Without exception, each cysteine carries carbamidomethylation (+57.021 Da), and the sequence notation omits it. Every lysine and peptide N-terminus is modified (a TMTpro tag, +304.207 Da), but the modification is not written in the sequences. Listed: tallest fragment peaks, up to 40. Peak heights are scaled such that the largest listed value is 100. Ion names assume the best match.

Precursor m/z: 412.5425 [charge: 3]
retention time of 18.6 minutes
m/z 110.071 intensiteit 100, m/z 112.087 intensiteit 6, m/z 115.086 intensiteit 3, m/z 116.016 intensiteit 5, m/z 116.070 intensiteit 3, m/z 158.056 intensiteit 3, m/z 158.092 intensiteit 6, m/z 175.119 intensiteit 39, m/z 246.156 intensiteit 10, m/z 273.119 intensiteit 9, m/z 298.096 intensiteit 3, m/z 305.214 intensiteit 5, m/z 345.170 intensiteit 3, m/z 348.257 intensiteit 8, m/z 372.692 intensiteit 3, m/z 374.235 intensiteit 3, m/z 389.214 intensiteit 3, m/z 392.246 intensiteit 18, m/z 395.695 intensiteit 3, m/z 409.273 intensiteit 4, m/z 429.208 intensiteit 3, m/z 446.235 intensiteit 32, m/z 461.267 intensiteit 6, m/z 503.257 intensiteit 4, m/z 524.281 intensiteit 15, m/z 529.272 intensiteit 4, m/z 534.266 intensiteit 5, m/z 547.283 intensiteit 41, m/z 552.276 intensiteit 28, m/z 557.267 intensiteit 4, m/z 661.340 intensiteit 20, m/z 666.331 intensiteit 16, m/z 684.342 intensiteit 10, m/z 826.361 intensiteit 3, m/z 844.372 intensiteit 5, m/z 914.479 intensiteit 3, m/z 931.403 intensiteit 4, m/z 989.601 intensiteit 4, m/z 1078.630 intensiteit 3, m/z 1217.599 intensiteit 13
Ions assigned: y1 = 175.119 | y3 = 389.214 | y4 = 446.235 | y5 = 547.283 | y6 = 684.342 | y7 = 844.372 | b1 = 392.246 | b2 = 552.276 | b3(2+) = 345.170 | b4(2+) = 395.695 | y1-17 = 158.092 | y2-17 = 273.119 | y4-17 = 429.208 | y5-18 = 529.272 | y6-18 = 666.331 | y7-18 = 826.361 | b2-18 = 534.266 | a2 = 524.281 | a3 = 661.340 | internal CH = 298.096 | imm. H = 110.071 | imm. R-17 = 112.087 | tag ion = 305.214
Possible sequences: {"SCHTGVDR": "very high, 99%"}
Mods: only the fixed ones; Backbone bonds with an ion: 6 of 7; Neutral mass: 1234.606 Da; Residues whose order the peaks leave open: V6-D7

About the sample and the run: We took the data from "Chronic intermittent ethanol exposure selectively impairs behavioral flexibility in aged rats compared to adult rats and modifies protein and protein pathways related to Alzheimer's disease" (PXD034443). Organism of origin: Rattus norvegicus. Sample conditions: material: hippocampus; time: aged (70 weeks old at start); extract: phosphopeptide enrichment; tmt mix: ethanol gavage and water gavage rats; fraction: 5. Peptides were generated by digestion with trypsin. The mass spectrometer was Q Exactive HF.